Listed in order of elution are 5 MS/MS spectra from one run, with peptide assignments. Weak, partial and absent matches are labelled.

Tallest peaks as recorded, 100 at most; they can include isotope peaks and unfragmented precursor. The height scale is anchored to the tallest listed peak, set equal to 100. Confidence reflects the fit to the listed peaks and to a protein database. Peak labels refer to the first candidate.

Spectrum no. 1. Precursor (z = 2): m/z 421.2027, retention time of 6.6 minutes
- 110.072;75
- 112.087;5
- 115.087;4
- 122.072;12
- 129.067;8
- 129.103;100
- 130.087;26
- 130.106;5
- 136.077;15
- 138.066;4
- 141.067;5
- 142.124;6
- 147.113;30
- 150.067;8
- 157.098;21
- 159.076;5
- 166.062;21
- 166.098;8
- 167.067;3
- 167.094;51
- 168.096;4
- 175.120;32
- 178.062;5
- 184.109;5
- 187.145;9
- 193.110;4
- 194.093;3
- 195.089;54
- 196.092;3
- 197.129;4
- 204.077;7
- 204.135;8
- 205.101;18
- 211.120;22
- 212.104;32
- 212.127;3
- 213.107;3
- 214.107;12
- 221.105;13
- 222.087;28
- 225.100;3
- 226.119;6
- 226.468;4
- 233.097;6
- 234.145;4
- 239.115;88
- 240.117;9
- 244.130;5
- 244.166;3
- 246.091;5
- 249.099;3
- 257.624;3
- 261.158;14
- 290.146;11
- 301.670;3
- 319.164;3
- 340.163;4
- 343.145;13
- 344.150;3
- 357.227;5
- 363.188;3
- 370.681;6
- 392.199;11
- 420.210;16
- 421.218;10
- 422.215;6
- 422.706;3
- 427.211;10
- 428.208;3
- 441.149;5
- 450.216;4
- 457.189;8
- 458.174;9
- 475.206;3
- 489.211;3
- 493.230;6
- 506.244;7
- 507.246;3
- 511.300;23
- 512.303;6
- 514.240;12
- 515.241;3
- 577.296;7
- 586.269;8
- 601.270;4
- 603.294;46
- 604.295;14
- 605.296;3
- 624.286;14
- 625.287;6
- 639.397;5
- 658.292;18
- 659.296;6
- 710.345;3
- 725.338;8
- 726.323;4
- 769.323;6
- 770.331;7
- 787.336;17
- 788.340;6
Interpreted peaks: 147.113 y1, 261.158 y2, 392.199 y3, 506.244 y4, 603.294 y5, 370.681 y6(2+), 239.115 b2, 450.216 b4, 129.103 y1-18, 130.087 y1-17, 244.130 y2-17, 489.211 y4-17, 586.269 y5-17, 221.105 b2-18, 211.120 a2, 422.215 a4, 343.145 internal PNM, 457.189 internal PNMN, 110.072 imm H, 130.106 y1-18 M+1, 240.117 b2 M+1, 344.150 internal PNM M+1, 507.246 y4 M+1, 604.295 y5 M+1, 605.296 y5 M+2
Call: THPNMNK
Chance of being right: 0.95
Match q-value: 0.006

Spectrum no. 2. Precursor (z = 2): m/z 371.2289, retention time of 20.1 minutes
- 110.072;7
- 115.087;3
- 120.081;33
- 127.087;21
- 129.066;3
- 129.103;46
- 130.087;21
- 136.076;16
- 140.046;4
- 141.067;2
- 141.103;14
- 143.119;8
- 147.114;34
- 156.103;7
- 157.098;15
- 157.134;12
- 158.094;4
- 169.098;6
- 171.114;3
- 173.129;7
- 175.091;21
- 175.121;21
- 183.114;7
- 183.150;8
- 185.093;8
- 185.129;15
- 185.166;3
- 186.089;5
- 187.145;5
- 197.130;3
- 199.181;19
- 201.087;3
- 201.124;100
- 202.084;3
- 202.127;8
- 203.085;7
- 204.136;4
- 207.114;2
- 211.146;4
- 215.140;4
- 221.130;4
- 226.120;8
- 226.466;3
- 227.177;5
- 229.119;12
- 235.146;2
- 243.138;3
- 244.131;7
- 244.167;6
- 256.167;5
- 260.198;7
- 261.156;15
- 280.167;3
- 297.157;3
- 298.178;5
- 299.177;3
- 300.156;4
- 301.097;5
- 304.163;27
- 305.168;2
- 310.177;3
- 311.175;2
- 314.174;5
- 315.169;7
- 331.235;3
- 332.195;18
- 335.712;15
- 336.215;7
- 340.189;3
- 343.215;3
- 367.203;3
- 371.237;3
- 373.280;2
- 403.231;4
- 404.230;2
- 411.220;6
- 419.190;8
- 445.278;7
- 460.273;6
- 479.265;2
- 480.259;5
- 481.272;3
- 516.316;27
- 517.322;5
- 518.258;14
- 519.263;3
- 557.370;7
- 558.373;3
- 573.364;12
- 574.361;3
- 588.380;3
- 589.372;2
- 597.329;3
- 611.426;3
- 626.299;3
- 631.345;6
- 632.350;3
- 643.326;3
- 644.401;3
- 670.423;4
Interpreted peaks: 147.114 y1, 260.198 y2, 331.235 y3, 573.364 y5, 335.712 y6(2+), 169.098 b2, 129.103 y1-18, 130.087 y1-17, 141.103 a2, 336.215 y6(2+) M+1
Call: APLEAIK
Chance of being right: 0.40
Runners-up: APIEAIK - 0.40; other - 0.20

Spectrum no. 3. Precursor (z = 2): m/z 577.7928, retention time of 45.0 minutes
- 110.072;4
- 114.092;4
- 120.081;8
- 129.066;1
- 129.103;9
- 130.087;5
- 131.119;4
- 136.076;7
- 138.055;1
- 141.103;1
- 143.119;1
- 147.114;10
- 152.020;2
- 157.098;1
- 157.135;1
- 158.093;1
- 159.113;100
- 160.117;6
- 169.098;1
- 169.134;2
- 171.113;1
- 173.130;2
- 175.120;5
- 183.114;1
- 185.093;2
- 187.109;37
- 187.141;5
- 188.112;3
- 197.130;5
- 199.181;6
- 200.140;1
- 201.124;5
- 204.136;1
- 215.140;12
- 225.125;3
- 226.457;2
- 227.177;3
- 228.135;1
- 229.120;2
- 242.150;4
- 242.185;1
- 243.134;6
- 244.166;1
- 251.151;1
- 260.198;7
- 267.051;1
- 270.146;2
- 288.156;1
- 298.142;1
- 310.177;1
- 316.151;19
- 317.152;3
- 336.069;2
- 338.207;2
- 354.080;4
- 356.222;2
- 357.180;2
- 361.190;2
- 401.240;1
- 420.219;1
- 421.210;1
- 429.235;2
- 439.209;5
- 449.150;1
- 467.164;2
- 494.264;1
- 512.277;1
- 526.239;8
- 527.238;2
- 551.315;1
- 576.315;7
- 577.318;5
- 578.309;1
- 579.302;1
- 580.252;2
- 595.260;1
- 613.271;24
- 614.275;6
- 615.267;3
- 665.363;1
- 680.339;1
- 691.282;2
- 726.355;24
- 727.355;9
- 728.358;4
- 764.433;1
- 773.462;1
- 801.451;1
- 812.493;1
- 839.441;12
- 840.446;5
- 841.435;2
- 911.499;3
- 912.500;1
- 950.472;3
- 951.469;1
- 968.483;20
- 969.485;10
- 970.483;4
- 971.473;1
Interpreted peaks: no ion series assigned
Call: no confident match

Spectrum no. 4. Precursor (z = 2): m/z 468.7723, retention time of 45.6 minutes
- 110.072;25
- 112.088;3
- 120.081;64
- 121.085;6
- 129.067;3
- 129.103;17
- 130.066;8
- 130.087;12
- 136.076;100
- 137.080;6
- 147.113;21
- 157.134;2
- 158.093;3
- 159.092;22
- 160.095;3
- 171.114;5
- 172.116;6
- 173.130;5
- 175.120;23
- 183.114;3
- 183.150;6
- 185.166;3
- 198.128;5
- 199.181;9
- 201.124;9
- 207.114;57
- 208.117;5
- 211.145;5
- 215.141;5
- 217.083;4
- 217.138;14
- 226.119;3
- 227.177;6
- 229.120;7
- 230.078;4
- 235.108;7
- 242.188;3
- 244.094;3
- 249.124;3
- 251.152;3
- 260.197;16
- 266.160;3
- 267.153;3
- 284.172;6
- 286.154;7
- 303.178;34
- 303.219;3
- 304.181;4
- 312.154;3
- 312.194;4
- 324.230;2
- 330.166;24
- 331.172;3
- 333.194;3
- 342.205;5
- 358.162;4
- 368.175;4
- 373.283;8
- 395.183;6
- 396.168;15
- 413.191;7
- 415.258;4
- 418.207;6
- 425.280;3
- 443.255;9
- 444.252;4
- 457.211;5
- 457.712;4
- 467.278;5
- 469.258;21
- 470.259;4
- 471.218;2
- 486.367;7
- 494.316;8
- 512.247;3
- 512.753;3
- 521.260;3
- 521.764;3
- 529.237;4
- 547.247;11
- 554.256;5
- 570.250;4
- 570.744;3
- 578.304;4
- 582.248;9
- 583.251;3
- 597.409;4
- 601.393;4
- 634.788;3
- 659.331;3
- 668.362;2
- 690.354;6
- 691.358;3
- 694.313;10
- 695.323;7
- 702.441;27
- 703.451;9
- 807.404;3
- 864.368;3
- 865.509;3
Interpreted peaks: 147.113 y1, 260.197 y2, 373.283 y3, 486.367 y4, 601.393 y5, 702.441 y6, 865.509 y7, 235.108 b2, 129.103 y1-18, 130.087 y1-17, 242.188 y2-18, 207.114 a2, 312.154 internal TDL-18, 330.166 internal TDL, 342.205 internal DLL, 136.076 imm Y, 137.080 imm Y M+1, 208.117 a2 M+1, 331.172 internal TDL M+1, 703.451 y6 M+1
Call: AYTDLLLK
Chance of being right: 0.98
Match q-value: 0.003
Probably co-isolated: QFHWLFEDQR (3+, m/z 469.23): 175.120 y1, 303.178 y2, 418.207 y3, 547.247 y4, 694.313 y5, 807.404 y6

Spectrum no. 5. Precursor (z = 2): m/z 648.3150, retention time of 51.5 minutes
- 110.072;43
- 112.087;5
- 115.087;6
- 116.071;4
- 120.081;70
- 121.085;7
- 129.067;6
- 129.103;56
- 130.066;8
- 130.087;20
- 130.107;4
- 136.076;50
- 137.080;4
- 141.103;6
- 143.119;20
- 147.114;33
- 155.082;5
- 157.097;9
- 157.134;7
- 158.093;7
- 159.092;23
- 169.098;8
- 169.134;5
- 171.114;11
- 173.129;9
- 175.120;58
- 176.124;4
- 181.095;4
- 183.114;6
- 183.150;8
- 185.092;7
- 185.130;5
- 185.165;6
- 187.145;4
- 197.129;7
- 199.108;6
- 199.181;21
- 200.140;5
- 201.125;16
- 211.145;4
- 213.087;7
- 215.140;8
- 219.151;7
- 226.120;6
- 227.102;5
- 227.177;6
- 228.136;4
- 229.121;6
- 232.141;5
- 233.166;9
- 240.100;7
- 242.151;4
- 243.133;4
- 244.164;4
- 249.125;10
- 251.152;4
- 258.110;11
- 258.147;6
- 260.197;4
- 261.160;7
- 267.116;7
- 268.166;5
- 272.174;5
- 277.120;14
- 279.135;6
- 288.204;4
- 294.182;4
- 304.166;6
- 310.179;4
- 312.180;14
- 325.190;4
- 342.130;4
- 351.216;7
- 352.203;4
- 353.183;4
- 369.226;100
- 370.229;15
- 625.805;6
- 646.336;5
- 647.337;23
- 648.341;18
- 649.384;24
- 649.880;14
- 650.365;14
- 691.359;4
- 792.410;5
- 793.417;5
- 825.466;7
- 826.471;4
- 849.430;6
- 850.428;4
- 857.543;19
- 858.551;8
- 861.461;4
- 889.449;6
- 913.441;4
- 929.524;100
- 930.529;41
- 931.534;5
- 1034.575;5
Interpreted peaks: 147.114 y1, 310.179 y2, 185.092 b2, 129.103 y1-18, 130.087 y1-17, 157.097 a2, 136.076 imm Y, 130.107 y1-18 M+1, 137.080 imm Y M+1
Call: SPDELIEMAYK
Chance of being right: 0.30
Runners-up: other - 0.70

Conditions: Cleavage enzyme: trypsin. The technique used to fragment the peptides was HCD.